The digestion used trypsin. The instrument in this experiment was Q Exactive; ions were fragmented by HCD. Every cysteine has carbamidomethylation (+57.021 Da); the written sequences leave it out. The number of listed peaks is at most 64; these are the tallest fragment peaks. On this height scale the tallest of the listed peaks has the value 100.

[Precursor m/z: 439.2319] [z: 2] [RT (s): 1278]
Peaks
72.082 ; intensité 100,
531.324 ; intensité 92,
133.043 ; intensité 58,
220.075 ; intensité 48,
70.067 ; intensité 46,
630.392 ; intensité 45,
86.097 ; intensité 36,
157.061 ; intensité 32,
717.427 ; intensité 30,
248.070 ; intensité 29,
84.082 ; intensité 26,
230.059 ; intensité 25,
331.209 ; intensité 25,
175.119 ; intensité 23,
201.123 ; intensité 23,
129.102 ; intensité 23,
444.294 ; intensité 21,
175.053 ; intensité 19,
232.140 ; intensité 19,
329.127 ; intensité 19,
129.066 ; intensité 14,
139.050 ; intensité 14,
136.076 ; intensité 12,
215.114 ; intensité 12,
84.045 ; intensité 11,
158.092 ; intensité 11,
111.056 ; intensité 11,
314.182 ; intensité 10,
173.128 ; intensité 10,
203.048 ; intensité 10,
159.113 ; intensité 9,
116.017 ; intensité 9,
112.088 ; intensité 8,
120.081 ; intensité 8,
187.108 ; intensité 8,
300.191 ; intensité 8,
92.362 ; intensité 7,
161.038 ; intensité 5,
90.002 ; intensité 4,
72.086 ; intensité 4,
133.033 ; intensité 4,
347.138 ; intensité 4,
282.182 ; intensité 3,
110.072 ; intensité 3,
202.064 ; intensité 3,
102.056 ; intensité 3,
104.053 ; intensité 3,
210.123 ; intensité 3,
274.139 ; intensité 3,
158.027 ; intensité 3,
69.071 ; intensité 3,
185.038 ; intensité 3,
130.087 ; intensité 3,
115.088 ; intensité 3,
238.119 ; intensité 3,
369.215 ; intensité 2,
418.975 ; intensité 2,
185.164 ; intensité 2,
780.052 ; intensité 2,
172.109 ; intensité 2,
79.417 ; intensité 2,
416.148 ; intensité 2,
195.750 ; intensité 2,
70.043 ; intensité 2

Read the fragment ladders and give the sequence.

A precursor at m/z 439.2319 with charge 2+ means a neutral mass of 876.449 Da.

y series read C-terminus first; origin at water plus a proton (19.018):
y1 175.119: +156.101 = R
y2 232.140: +57.021 = G
y3 331.209: +99.069 = V
y4 444.294: +113.085 = L/I
y5 531.324: +87.030 = S
y6 630.392: +99.068 = V
y7 717.427: +87.035 = S
Taking the last y ion from MH+ leaves 160.03 = C(+57.02)

The b series goes from the N-terminus, and its starting value is a proton (1.007):
b2 248.070: +247.063 = a gap that could be C(+57.02) + S
b3 347.138: +99.068 = V

The matching sequence is CSVSLVGR, which has a calculated mass of 876.449 Da. The steps do not tell L from I, so the letters chosen there are not shown by the ladders.

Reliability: 99%
Peak labels: 72.082: immonium V, 86.097: immonium L/I, 112.088: immonium R-17, 133.043: a1, 158.092: y1-17, 159.113: SV-28 internal, 173.128: SL-28 internal, 175.119: y1, 187.108: SV internal, 201.123: SL internal, 215.114: y2-17, 220.075: a2, 230.059: b2-18, 232.140: y2, 248.070: b2, 274.139: SVS internal, 282.182: VSL-18 internal, 300.191: VSL internal, 314.182: y3-17, 329.127: b3-18, 331.209: y3, 347.138: b3, 444.294: y4, 531.324: y5, 630.392: y6, 717.427: y7